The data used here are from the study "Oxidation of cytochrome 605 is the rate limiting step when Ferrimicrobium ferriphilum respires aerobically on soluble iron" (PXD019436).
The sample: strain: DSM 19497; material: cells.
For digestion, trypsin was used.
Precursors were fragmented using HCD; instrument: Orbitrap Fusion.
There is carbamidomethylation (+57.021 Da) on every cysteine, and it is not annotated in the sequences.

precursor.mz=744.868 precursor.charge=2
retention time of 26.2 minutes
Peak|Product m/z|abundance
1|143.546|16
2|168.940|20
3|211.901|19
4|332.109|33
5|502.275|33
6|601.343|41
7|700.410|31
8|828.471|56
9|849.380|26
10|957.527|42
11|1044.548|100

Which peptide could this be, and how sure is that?
1. ESDLSEQVVQAQR [almost certain]

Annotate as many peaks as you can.
1044.55 y9 | 828.47 y7 | 601.34 y5 | 502.28 y4 | 332.11 b3 | 700.41 y6

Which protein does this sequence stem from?
Glutamate synthase [NADPH] small chain (gltB2, A0A0D8FW44), residues 34 to 46.

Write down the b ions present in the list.
b3.